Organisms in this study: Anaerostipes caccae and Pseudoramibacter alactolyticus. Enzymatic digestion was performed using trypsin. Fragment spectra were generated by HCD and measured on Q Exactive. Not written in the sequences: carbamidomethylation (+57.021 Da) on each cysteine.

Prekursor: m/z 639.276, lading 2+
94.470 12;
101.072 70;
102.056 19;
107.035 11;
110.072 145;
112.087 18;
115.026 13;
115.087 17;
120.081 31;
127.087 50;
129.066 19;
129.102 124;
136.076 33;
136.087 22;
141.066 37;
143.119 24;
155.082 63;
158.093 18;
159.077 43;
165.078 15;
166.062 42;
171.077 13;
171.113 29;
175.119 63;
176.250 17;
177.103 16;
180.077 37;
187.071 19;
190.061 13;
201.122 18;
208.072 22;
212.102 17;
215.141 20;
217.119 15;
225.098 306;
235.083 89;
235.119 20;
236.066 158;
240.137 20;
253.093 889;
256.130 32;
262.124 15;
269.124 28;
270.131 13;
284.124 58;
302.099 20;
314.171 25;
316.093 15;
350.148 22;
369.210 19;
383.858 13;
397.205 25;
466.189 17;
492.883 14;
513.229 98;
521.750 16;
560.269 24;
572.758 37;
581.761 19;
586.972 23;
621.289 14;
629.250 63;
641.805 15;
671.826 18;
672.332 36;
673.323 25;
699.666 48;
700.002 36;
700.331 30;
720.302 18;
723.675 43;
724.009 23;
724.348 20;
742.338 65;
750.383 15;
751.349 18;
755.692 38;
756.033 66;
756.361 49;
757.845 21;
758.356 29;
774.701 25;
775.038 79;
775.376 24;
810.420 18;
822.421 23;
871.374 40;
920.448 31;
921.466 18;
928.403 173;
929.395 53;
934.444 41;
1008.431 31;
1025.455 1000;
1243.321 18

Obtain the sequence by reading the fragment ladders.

The neutral mass calculated from the precursor m/z 639.276 and charge 2+ is 1276.537 Da.

The y-ion series, read from the C-terminus, with a start of 19.018 (water plus a proton):
y1 175.119: +156.101 = R
y3 466.189: +291.070 = tentatively C(+57.02) + M, order unknown
y4 629.250: +163.061 = Y
y5 742.338: +113.088 = L/I
y6 871.374: +129.036 = E
y7 928.403: +57.029 = G
y8 1025.455: +97.052 = P
From the last y ion to the intact peptide (MH+): 252.09 = tentatively D + H, order unknown

The b ladder begins at 1.007 (a proton) and is read from the N-terminus:
b2 253.093: +252.086 = tentatively D + H, order unknown
b3 350.148: +97.055 = P

That gives [gap 252.086]PGELY[gap 291.070]R; these steps do not settle the rest. L = Leu or Ile.

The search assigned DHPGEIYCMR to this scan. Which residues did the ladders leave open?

The gap of 252.086 is DH, calculated 252.086.
The gap of 291.070 is C(cam)M, calculated 291.071.
Total: 1276.533 Da calculated, 1276.537 Da from the precursor.

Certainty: 99%
Interpreted peaks:
m/z 175.119: y(1)
m/z 466.189: y(3)
m/z 629.250: y(4)
m/z 742.338: y(5)
m/z 871.374: y(6)
m/z 928.403: y(7)
m/z 1025.455: y(8)
m/z 513.229: y(8)++
m/z 581.761: y(9)++
m/z 253.093: b(2)
m/z 350.148: b(3)
m/z 158.093: y(1)-NH3
m/z 1008.431: y(8)-NH3
m/z 572.758: y(9)-H2O++
m/z 235.083: b(2)-H2O
m/z 225.098: a(2)
m/z 127.087: internal-PG-CO
m/z 155.082: internal-PG
m/z 159.077: internal-GE-CO
m/z 187.071: internal-GE
m/z 235.119: internal-HP
m/z 284.124: internal-PGE
m/z 397.205: internal-PGEI
m/z 560.269: internal-PGEIY
m/z 720.302: internal-PGEIYC
m/z 102.056: E immonium
m/z 110.072: H immonium
m/z 112.087: R-NH3 immonium
m/z 136.076: Y immonium